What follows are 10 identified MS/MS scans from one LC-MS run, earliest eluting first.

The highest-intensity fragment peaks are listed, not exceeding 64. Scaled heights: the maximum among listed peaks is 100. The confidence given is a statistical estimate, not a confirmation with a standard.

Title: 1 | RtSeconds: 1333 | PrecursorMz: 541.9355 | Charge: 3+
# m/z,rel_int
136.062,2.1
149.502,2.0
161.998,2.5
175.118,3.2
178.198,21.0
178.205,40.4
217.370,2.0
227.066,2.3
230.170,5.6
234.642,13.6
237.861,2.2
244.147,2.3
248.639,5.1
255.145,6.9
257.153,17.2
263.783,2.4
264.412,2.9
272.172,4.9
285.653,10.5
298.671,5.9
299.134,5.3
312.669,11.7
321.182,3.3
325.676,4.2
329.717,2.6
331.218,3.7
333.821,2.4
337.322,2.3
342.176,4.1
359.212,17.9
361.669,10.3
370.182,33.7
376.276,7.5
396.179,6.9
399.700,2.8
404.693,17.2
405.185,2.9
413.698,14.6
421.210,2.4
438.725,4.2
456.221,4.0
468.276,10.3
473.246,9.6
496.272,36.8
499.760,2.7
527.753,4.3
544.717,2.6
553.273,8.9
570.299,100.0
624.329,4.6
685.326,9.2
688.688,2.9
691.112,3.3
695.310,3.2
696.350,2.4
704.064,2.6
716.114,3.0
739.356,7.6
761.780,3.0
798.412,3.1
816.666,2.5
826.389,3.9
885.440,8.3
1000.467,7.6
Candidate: (tmt)-EHQDSLDPNSPR, probability 99%
PTMs: a TMT 6/10/11-plex tag on the N-terminus; Chemical formula: C64[13C]4H107N20[15N]O25; Calculated mass: 1622.7852 Da; Error: -0.3 ppm; Taxon: Mus musculus; Order not fixed by the main ion series: N9-S10
Peak identities: 175.118: y1; 272.172: y2; 473.246: y4; 570.299: y5; 285.653: y5(2+); 685.326: y6; 798.412: y7; 885.440: y8; 1000.467: y9; 359.212: b1; 496.272: b2; 248.639: b2(2+); 624.329: b3; 312.669: b3(2+); 739.356: b4; 370.182: b4(2+); 826.389: b5; 413.698: b5(2+); 527.753: b7(2+); 255.145: y2-NH3; 342.176: y3-NH3; 456.221: y4-NH3; 553.273: y5-NH3; 361.669: b4-NH3(2+); 404.693: b5-H2O(2+); 405.185: b5-NH3(2+); 331.218: a1; 468.276: a2; 299.134: int(PNS); 230.170: whole tag

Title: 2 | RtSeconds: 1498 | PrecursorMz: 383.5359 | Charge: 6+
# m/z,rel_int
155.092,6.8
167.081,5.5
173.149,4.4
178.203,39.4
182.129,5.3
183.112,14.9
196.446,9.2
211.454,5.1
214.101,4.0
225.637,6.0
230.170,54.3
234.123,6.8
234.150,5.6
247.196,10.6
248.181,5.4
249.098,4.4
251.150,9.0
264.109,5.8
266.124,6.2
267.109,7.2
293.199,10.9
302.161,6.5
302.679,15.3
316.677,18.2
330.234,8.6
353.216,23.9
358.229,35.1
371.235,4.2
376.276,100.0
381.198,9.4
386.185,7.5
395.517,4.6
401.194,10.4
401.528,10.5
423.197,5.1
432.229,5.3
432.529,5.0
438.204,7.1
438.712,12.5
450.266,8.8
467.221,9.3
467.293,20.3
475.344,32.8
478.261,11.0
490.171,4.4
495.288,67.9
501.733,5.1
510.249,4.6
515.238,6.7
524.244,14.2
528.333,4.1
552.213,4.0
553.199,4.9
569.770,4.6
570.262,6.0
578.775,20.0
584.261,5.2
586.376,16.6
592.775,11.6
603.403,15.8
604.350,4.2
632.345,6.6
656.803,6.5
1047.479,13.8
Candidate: (tmt)-QHHEDGNHQMLHQVK(tmt), probability 99%
PTMs: a TMT 6/10/11-plex tag on the N-terminus and a TMT 6/10/11-plex tag on K15; Chemical formula: C92[13C]8H156N30[15N]2O28S; Calculated mass: 2295.1697 Da; Error: +0.9 ppm; Taxon: Mus musculus; Order not fixed by the main ion series: M10-H12
Peak identities: 376.276: y1; 475.344: y2; 603.403: y3; 358.229: b1; 495.288: b2; 632.345: b3; 316.677: b3(2+); 211.454: b3(3+); 381.198: b4(2+); 438.712: b5(2+); 467.221: b6(2+); 1047.479: b7; 524.244: b7(2+); 592.775: b8(2+); 395.517: b8(3+); 656.803: b9(2+); 438.204: b9(3+); 586.376: y3-NH3; 478.261: b2-NH3; 515.238: b7-H2O(2+); 584.261: b8-NH3(2+); 330.234: a1; 467.293: a2; 604.350: a3; 249.098: int(HE-H2O); 251.150: int(LH); 266.124: int(HQ); 267.109: int(HE); 510.249: int(HQML); 230.170: whole tag

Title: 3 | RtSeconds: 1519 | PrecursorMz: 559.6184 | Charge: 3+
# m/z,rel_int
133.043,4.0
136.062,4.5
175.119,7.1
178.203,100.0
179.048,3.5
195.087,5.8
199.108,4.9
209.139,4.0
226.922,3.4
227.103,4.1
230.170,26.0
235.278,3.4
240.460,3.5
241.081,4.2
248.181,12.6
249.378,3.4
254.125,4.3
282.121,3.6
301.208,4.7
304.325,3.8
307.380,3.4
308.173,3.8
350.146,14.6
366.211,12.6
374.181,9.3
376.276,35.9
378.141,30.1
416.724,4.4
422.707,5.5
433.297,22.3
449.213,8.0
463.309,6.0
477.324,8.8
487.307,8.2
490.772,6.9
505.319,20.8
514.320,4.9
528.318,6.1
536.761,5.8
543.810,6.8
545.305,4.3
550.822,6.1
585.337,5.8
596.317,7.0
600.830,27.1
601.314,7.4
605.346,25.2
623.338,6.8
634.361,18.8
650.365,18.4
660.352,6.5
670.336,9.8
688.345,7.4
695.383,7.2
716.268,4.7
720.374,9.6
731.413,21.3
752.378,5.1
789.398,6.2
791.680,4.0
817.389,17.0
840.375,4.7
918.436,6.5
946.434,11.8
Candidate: (tmt)-AENGSEEPEEK(tmt), probability 99%
PTMs: a TMT 6/10/11-plex tag on the N-terminus and a TMT 6/10/11-plex tag on K11; Chemical formula: C64[13C]8H115N15[15N]2O28; Calculated mass: 1675.8307 Da; Error: +1.6 ppm; Taxon: Mus musculus; Order not fixed by the main ion series: E2-G4
Peak identities: 376.276: y1; 505.319: y2; 634.361: y3; 731.413: y4; 366.211: y4(2+); 301.208: b1; 601.314: b4; 688.345: b5; 817.389: b6; 946.434: b7; 487.307: y2-H2O; 670.336: b5-H2O; 660.352: a5; 789.398: a6; 918.436: a7; 230.170: whole tag

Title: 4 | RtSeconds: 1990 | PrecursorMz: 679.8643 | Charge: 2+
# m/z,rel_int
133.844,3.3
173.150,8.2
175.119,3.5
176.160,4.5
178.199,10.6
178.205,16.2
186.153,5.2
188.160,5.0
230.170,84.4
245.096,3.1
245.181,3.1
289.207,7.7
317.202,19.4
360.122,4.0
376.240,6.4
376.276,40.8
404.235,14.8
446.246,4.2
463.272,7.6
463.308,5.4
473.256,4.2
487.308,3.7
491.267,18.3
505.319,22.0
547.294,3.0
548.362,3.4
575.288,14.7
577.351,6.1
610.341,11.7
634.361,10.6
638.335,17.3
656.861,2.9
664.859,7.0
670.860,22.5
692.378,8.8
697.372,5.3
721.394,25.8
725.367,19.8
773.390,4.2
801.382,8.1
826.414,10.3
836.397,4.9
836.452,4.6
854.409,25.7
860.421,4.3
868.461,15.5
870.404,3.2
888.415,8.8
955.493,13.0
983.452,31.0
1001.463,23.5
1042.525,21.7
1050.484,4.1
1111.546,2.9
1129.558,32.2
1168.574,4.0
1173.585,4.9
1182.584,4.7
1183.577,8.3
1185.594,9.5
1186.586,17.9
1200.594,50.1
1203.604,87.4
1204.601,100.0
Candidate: (tmt)-SSSFSEEK(tmt), probability 99%
PTMs: a TMT 6/10/11-plex tag on the N-terminus and a TMT 6/10/11-plex tag on K8; Chemical formula: C53[13C]8H97N11[15N]2O21; Calculated mass: 1357.7131 Da; Error: +0.7 ppm; Taxon: Mus musculus; Order not fixed by the main ion series: none
Peak identities: 376.276: y1; 505.319: y2; 634.361: y3; 721.394: y4; 868.461: y5; 955.493: y6; 1042.525: y7; 317.202: b1; 404.235: b2; 491.267: b3; 638.335: b4; 725.367: b5; 854.409: b6; 983.452: b7; 487.308: y2-H2O; 473.256: b3-H2O; 836.397: b6-H2O; 289.207: a1; 376.240: a2; 463.272: a3; 610.341: a4; 697.372: a5; 826.414: a6; 670.860: precursor-H2O(2+); 230.170: whole tag

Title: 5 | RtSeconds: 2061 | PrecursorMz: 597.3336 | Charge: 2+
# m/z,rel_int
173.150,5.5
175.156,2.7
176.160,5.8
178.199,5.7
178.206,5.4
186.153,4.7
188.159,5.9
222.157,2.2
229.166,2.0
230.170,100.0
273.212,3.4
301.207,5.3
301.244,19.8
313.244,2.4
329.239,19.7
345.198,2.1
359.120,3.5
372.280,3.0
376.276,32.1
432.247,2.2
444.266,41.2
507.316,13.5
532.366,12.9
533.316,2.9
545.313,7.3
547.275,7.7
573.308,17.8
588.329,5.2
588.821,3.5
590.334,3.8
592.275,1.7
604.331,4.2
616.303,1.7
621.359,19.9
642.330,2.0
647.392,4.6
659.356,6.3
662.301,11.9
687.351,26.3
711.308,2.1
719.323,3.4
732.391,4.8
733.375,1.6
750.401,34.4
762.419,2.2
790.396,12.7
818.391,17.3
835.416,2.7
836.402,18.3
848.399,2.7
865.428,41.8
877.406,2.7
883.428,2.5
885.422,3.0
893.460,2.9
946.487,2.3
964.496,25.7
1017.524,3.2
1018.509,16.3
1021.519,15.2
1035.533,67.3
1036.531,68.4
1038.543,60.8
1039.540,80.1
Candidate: (tmt)-AMDDGVK(tmt), probability 90%
PTMs: a TMT 6/10/11-plex tag on the N-terminus and a TMT 6/10/11-plex tag on K7; Chemical formula: C45[13C]8H90N10[15N]2O16S; Calculated mass: 1192.6528 Da; Error: -0.1 ppm; Taxon: Mus musculus; Order not fixed by the main ion series: none
Peak identities: 376.276: y1; 532.366: y3; 647.392: y4; 762.419: y5; 893.460: y6; 301.207: b1; 432.247: b2; 547.275: b3; 662.301: b4; 719.323: b5; 818.391: b6; 273.212: a1; 790.396: a6; 588.329: precursor-H2O(2+); 588.821: precursor-NH3(2+); 230.170: whole tag

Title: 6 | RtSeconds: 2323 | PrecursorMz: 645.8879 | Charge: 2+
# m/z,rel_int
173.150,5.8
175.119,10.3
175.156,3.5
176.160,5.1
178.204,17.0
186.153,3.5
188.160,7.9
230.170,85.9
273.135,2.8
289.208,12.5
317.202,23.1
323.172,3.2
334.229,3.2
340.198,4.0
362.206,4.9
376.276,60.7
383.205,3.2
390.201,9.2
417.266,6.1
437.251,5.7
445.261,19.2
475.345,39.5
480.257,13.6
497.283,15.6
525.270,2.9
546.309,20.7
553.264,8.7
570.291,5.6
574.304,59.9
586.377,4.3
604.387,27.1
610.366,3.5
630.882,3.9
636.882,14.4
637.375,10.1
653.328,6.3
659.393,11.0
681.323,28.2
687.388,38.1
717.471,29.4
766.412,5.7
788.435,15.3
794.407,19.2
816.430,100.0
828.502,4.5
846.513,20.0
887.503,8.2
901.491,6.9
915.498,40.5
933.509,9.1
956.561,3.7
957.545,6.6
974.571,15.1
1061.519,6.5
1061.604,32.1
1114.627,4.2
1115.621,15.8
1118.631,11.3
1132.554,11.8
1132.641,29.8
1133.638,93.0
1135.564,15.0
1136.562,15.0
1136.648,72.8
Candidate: (tmt)-SQELEVK(tmt), probability 99%
PTMs: a TMT 6/10/11-plex tag on the N-terminus and a TMT 6/10/11-plex tag on K7; Chemical formula: C51[13C]8H101N11[15N]2O18; Calculated mass: 1289.7597 Da; Error: +1.2 ppm; Taxon: Mus musculus; Order not fixed by the main ion series: none
Peak identities: 376.276: y1; 475.345: y2; 604.387: y3; 717.471: y4; 846.513: y5; 974.571: y6; 317.202: b1; 445.261: b2; 574.304: b3; 687.388: b4; 816.430: b5; 915.498: b6; 586.377: y3-H2O; 828.502: y5-H2O; 956.561: y6-H2O; 957.545: y6-NH3; 289.208: a1; 417.266: a2; 546.309: a3; 659.393: a4; 788.435: a5; 887.503: a6; 636.882: precursor-H2O(2+); 637.375: precursor-NH3(2+); 230.170: whole tag

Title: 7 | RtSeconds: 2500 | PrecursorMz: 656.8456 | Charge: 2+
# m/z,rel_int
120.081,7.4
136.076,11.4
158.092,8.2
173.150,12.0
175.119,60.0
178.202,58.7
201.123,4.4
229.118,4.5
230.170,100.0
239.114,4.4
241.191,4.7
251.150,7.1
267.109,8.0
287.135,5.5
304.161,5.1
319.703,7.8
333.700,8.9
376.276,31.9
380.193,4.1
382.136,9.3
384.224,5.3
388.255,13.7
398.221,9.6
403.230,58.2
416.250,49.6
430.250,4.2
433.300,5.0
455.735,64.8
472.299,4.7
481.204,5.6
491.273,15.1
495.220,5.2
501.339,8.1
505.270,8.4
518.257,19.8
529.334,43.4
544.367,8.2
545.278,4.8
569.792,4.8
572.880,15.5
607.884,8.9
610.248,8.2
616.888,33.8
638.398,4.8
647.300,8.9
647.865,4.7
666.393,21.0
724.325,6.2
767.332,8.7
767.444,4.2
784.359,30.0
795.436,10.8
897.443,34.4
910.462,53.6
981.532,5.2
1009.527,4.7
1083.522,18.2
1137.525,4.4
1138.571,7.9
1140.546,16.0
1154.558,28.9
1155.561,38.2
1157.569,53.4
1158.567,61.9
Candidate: (tmt)-WIHEDVER, probability 99%
PTMs: a TMT 6/10/11-plex tag on the N-terminus; Chemical formula: C56[13C]4H90N15[15N]O17; Calculated mass: 1311.6774 Da; Error: -0.6 ppm; Taxon: Mus musculus; Order not fixed by the main ion series: none
Peak identities: 175.119: y1; 304.161: y2; 403.230: y3; 518.257: y4; 647.300: y5; 784.359: y6; 897.443: y7; 416.250: b1; 529.334: b2; 666.393: b3; 795.436: b4; 398.221: b4(2+); 910.462: b5; 455.735: b5(2+); 1009.527: b6; 505.270: b6(2+); 1138.571: b7; 569.792: b7(2+); 158.092: y1-NH3; 287.135: y2-NH3; 767.332: y6-NH3; 388.255: a1; 501.339: a2; 638.398: a3; 767.444: a4; 981.532: a6; 201.123: int(VE-CO); 229.118: int(VE); 239.114: int(HE-CO); 251.150: int(IH); 267.109: int(HE); 380.193: int(IHE); 382.136: int(HED); 481.204: int(HEDV); 495.220: int(IHED); 230.170: whole tag

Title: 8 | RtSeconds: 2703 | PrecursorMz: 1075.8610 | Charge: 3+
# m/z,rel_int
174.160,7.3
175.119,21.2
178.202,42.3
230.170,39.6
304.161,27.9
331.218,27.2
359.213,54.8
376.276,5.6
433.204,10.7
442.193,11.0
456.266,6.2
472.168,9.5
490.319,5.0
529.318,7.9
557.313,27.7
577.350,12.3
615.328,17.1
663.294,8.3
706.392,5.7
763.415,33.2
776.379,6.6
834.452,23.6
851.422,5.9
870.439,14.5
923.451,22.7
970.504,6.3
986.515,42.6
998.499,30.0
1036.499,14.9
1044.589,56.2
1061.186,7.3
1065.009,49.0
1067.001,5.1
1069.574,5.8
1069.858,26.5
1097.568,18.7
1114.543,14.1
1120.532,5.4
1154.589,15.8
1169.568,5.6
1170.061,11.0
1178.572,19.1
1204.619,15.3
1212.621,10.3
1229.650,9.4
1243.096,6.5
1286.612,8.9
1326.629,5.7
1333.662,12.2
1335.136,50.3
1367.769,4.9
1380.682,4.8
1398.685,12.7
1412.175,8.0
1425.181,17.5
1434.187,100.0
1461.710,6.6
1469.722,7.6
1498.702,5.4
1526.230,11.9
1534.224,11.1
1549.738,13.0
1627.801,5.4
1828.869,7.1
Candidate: (tmt)-EPTPSEQVGPEGSGSAAGESRPILTEEER, probability 99%
PTMs: a TMT 6/10/11-plex tag on the N-terminus; Chemical formula: C131[13C]4H218N37[15N]O53; Calculated mass: 3224.5636 Da; Error: -0.8 ppm; Taxon: Mus musculus; Order not fixed by the main ion series: P10-E11, G12-S13, G14-E19, S20-R21, P22-I23, T25-E26
Peak identities: 175.119: y1; 304.161: y2; 433.204: y3; 663.294: y5; 776.379: y6; 986.515: y8; 1229.650: y10; 615.328: y10(2+); 851.422: y16(2+); 923.451: y18(2+); 1036.499: y20(2+); 1065.009: y21(2+); 1114.543: y22(2+); 1178.572: y23(2+); 1243.096: y24(2+); 1286.612: y25(2+); 1335.136: y26(2+); 1434.187: y28(2+); 359.213: b1; 456.266: b2; 557.313: b3; 870.439: b6; 998.499: b7; 1097.568: b8; 1154.589: b9; 1380.682: b11; 1120.532: b21(2+); 1461.710: b27(2+); 1526.230: b28(2+); 1212.621: y10-NH3; 1398.685: y12-NH3; 1469.722: y13-NH3; 1627.801: y15-NH3; 1828.869: y18-NH3; 1169.568: y23-H2O(2+); 1170.061: y23-NH3(2+); 1326.629: y26-NH3(2+); 1425.181: y28-H2O(2+); 331.218: a1; 529.318: a3; 970.504: a7; 1069.574: a8; 1069.858: precursor-H2O(3+); 442.193: int(PSEQ); 230.170: whole tag

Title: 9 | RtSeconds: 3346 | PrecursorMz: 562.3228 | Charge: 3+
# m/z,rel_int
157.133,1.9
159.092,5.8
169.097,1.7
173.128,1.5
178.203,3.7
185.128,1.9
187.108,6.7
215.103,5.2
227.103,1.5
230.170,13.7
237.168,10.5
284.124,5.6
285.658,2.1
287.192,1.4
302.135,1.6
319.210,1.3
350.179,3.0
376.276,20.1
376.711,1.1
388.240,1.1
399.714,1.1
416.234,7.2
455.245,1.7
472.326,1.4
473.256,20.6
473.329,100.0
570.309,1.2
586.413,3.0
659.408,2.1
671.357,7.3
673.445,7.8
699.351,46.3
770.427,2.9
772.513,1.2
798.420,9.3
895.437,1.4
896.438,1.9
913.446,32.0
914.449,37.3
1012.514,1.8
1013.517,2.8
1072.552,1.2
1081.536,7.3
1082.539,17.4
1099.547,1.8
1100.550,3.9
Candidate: (tmt)-GEGPEVDVSLPK(tmt), probability 99%
PTMs: a TMT 6/10/11-plex tag on the N-terminus and a TMT 6/10/11-plex tag on K12; Chemical formula: C69[13C]8H127N15[15N]2O24; Calculated mass: 1683.9449 Da; Error: +1.0 ppm; Taxon: Mus musculus; Order not fixed by the main ion series: none
Peak identities: 376.276: y1; 473.329: y2; 237.168: y2(2+); 586.413: y3; 673.445: y4; 772.513: y5; 287.192: b1; 416.234: b2; 473.256: b3; 570.309: b4; 699.351: b5; 798.420: b6; 913.446: b7; 1012.514: b8; 1099.547: b9; 455.245: b3-H2O; 895.437: b7-H2O; 1081.536: b9-H2O; 388.240: a2; 671.357: a5; 770.427: a6; 169.097: int(VS-H2O); 187.108: int(VS); 215.103: int(VD); 227.103: int(PE); 284.124: int(EGP); 302.135: int(DVS); 230.170: whole tag

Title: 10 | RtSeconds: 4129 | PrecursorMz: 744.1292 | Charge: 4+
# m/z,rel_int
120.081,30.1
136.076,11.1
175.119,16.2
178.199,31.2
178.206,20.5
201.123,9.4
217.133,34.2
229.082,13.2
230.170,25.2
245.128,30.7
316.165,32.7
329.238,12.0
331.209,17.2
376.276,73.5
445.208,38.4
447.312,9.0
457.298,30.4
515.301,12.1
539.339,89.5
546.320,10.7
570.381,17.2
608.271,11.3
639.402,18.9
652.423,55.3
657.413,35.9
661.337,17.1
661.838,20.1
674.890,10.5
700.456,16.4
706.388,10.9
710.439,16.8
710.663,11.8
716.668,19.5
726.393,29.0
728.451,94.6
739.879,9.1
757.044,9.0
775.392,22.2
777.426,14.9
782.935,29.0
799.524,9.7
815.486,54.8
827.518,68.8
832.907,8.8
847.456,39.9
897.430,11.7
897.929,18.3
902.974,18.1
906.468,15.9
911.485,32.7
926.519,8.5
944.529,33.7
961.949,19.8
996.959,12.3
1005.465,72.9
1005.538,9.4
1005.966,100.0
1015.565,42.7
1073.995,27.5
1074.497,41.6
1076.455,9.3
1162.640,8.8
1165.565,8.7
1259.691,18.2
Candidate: (tmt)-VQISAVHSEEDIDRC(cam)VEAFVEVGR, probability 99%
PTMs: a TMT 6/10/11-plex tag on the N-terminus and carbamidomethylation on C15; Chemical formula: C124[13C]4H206N35[15N]O43S; Calculated mass: 2972.4865 Da; Error: +0.4 ppm; Taxon: Mus musculus; Order not fixed by the main ion series: I12-D13, F19-E21, V22-G23
Peak identities: 175.119: y1; 331.209: y3; 706.388: y6; 777.426: y7; 906.468: y8; 1005.538: y9; 1165.565: y10; 661.337: y11(2+); 775.392: y13(2+); 832.907: y14(2+); 897.430: y15(2+); 961.949: y16(2+); 1005.465: y17(2+); 1073.995: y18(2+); 329.238: b1; 457.298: b2; 570.381: b3; 657.413: b4; 728.451: b5; 827.518: b6; 996.959: y17-NH3(2+); 639.402: b4-H2O; 710.439: b5-H2O; 1162.640: b9-H2O; 700.456: a5; 799.524: a6; 739.879: precursor-NH3(4+); 120.081: Imm-F; 230.170: whole tag; 661.838: y11(2+) M+1; 897.929: y15(2+) M+1; 1005.966: y17(2+) M+1; 1074.497: y18(2+) M+1

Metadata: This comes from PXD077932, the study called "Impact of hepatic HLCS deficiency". The sample was sourced from Mus musculus. Sample details: run type: fraction series; material: liver; genotype: Hlcs floxed; time: 24 h fasted; tmt mix: eGFP-injected control and iCre-injected Hlcs liver knockout; fraction: 16. Enzyme used for proteolysis: trypsin. Instrument: Orbitrap Fusion Lumos; fragmentation: HCD.